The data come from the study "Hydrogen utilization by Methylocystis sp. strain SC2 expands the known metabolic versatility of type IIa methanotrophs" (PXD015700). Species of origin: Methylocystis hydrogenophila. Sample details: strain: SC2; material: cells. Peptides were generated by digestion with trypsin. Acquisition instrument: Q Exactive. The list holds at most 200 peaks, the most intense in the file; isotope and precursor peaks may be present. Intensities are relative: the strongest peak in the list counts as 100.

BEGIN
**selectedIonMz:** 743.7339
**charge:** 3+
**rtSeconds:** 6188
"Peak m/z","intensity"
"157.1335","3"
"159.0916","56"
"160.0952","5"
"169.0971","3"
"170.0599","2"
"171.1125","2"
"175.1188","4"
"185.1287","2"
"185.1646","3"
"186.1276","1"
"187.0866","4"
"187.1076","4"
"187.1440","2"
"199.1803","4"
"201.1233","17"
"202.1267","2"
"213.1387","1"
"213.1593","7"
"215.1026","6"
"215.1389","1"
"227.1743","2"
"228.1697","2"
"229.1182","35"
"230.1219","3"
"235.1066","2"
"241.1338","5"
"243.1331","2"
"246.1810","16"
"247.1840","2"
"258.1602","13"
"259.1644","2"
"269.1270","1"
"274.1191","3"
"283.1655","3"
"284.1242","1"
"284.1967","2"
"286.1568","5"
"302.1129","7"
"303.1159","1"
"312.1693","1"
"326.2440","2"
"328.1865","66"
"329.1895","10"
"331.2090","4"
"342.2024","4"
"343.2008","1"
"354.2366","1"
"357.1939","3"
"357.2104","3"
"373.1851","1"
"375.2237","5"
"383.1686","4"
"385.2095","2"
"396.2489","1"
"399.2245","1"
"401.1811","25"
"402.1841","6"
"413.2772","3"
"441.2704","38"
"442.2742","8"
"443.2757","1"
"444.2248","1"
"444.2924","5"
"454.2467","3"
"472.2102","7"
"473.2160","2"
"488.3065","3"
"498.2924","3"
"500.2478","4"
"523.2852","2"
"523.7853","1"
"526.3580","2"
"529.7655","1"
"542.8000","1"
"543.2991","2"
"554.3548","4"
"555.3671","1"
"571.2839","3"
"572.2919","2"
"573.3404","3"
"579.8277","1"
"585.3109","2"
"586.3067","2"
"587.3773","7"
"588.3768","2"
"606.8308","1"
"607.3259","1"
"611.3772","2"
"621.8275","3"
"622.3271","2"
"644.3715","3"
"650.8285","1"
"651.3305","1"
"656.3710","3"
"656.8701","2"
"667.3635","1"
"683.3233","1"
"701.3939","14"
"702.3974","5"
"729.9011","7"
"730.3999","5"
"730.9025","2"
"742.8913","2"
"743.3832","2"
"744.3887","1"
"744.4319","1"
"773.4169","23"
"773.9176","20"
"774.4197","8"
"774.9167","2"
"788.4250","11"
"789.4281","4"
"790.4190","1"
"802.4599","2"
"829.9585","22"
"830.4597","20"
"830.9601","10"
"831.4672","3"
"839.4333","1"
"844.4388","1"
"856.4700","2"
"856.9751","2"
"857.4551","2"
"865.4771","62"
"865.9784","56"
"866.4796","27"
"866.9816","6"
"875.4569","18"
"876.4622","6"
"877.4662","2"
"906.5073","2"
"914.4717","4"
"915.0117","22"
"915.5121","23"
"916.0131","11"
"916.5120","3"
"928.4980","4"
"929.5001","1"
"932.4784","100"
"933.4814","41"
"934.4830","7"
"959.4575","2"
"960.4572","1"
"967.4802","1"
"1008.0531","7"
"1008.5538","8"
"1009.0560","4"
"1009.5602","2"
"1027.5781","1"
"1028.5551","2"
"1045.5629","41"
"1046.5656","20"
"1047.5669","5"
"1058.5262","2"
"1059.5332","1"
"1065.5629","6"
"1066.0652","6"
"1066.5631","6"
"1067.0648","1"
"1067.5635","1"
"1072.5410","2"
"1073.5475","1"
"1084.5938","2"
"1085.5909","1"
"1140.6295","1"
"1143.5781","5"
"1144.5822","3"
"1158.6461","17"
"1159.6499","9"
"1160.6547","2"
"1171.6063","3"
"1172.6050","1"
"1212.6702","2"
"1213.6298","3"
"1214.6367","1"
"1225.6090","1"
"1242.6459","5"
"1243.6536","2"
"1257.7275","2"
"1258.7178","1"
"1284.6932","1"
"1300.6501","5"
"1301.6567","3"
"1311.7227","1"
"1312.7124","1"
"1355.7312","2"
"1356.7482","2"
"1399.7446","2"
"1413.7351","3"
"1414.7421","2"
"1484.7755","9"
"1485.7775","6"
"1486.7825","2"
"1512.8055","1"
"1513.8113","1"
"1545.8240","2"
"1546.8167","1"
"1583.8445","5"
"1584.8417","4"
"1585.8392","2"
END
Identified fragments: {"246.1810": "y2", "375.2237": "y3", "488.3065": "y4", "587.3773": "y5", "928.4980": "y8", "1084.5938": "y9", "542.8000": "y9^2", "606.8308": "y10^2", "1311.7227": "y11", "656.3710": "y11^2", "729.9011": "y12^2", "1545.8240": "y13", "773.4169": "y13^2", "829.9585": "y14^2", "865.4771": "y15^2", "915.0117": "y16^2", "1008.0531": "y17^2", "1065.5629": "y18^2", "215.1026": "b2", "401.1811": "b3", "500.2478": "b4", "571.2839": "b5", "228.1697": "y2-H2O", "357.2104": "y3-H2O", "856.4700": "y15-H2O^2", "383.1686": "b3-H2O", "187.1076": "a2", "373.1851": "a3", "284.1967": "int(VAI)", "342.2024": "int(VLE)", "357.1939": "int(WVA)", "683.3233": "int(PEDVLE)", "159.0916": "Imm-W", "160.0952": "Imm-W isotope", "247.1840": "y2 isotope", "402.1841": "b3 isotope", "543.2991": "y9^2 isotope", "572.2919": "b5 isotope", "588.3768": "y5 isotope", "656.8701": "y11^2 isotope", "730.3999": "y12^2 isotope", "730.9025": "y12^2 2nd isotope", "773.9176": "y13^2 isotope", "774.4197": "y13^2 2nd isotope", "774.9167": "y13^2 3rd isotope", "830.4597": "y14^2 isotope", "830.9601": "y14^2 2nd isotope", "831.4672": "y14^2 3rd isotope", "856.9751": "y15-H2O^2 isotope", "865.9784": "y15^2 isotope", "866.4796": "y15^2 2nd isotope", "866.9816": "y15^2 3rd isotope", "915.5121": "y16^2 isotope", "916.0131": "y16^2 2nd isotope", "916.5120": "y16^2 3rd isotope", "929.5001": "y8 isotope", "1008.5538": "y17^2 isotope", "1009.0560": "y17^2 2nd isotope", "1009.5602": "y17^2 3rd isotope", "1066.0652": "y18^2 isotope", "1066.5631": "y18^2 2nd isotope", "1067.0648": "y18^2 3rd isotope", "1085.5909": "y9 isotope", "1546.8167": "y13 isotope"}
Top hit: VDWVAISFVQRPEDVLEVK
Estimated probability: 50%
Close rivals: VDWVAISFVQRPEDVIEVK - 50%
Measured neutral mass: 2228.180 Da
Looks chimeric with: DIVLIGSSGAELGVR (2+), giving y1 175.1188, b2 229.1182, b3 328.1865, y3 331.2090, b4 441.2704, y4 444.2924, b5 554.3548, b6 611.3772, y6 644.3715, y7 701.3939, y8 788.4250, y9 875.4569, y10 932.4784, y11 1045.5629, y12 1158.6461